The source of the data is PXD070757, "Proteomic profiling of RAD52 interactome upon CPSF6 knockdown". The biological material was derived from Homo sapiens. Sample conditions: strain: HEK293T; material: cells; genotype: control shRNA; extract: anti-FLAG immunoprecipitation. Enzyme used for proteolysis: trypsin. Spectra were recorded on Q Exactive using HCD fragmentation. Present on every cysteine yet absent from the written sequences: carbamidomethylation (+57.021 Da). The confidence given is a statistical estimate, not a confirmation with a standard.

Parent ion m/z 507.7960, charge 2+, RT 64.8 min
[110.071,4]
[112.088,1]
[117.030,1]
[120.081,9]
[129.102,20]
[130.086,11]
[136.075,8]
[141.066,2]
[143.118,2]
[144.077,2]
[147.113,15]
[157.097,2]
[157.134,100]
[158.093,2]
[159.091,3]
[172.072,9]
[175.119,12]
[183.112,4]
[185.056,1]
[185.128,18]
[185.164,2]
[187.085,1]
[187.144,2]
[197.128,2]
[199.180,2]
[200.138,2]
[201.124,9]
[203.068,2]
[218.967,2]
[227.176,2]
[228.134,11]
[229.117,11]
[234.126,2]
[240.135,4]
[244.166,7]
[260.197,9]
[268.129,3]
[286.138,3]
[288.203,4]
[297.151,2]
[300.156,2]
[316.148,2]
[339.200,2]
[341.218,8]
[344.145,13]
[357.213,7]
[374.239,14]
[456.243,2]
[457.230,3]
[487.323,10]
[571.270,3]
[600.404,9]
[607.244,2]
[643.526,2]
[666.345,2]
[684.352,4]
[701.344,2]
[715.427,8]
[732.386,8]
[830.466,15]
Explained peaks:
147.113 y1
260.197 y2
374.239 y3
487.323 y4
244.166 y4 2+
600.404 y5
715.427 y6
830.466 y7
185.128 b2
300.156 b3
129.102 y1-H2O
130.086 y1-NH3
357.213 y3-NH3
157.134 a2
199.180 internal-IL-CO
200.138 internal-LN-CO
201.124 internal-LD-CO
227.176 internal-IL
228.134 internal-LN
229.117 internal-LD
341.218 internal-ILN
344.145 internal-LDD
456.243 internal-DILN
457.230 internal-LDDI
Proposed peptide: ALDDILNLK [99%]
Error: +1.7 ppm | Bonds covered: 7 of 8 | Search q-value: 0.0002 | Protein's organism: Homo sapiens | Measured neutral mass: 1013.577 Da | Order not shown by the fragments: A1-L2